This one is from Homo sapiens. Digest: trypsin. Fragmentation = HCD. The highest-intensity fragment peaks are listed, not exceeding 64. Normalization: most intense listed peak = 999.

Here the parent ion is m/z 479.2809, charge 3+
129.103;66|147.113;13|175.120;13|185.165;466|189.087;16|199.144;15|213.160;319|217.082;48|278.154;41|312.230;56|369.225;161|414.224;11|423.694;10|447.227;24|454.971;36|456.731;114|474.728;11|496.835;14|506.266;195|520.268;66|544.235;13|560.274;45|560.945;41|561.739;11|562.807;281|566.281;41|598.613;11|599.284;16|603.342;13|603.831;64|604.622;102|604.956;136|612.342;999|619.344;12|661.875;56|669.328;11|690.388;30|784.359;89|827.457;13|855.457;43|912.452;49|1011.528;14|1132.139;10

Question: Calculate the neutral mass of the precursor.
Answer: Subtract 1.00728 from the m/z and multiply the result by 3: 1434.821 Da.

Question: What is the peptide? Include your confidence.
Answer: LVVLVKDNGEPPR
Posterior probability: 99%
Runners-up: none in contention

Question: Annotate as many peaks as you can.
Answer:
  175.120 y1 +R
  369.225 y3 +PP
  669.328 y6 +NGE
  784.359 y7 +D
  912.452 y8 +K
  456.731 y8++
  1011.528 y9 +V
  506.266 y9++
  562.807 y10++ +L
  612.342 y11++ +V
  661.875 y12++ +V
  213.160 b2 +LV
  312.230 b3 +V
  603.342 y11-H2O++
  603.831 y11-NH3++
  185.165 a2
  199.144 internal VV